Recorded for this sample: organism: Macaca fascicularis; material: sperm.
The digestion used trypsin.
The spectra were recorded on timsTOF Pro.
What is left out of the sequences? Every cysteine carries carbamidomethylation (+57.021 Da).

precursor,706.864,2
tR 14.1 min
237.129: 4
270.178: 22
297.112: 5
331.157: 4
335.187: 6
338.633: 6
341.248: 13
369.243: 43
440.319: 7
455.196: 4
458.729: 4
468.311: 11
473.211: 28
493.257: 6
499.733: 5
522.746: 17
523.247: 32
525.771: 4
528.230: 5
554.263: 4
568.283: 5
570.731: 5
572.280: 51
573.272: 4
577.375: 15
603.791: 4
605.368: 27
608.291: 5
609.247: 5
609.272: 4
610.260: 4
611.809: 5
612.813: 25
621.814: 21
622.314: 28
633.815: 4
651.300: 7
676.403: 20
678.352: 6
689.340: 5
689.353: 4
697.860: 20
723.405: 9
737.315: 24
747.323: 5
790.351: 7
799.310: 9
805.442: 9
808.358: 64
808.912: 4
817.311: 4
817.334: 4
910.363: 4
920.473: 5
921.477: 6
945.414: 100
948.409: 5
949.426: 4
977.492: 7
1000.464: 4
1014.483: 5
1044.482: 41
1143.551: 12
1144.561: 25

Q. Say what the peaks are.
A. y3+ +TSK = 335.187; y5+ +GT = 493.257; y7+ +ED = 737.315; y8+ +A = 808.358; y9+ +H = 945.414; y9++ = 473.211; y10+ +V = 1044.482; y10++ = 522.746; y11+ +V = 1143.551; y11++ = 572.280; y12++ +V = 621.814; y13++ +L = 678.352; b3+ +GLV = 270.178; b4+ +V = 369.243; b5+ +V = 468.311; b6+ +H = 605.368; b7+ +A = 676.403; b8+ +E = 805.442; b9+ +D = 920.473; b10+ +G = 977.492; b13++ +TTS = 633.815; y8-H2O+ = 790.351; y12-H2O++ = 612.813; a4+ = 341.248; a5+ = 440.319; a6+ = 577.375; precursor-H2O++ = 697.860; VH internal = 237.129; y12++ isotope = 622.314; b9+ isotope = 921.477

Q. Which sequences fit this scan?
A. GLVVVHAEDGTTSK 99%

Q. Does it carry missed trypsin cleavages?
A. Missed cleavages: none.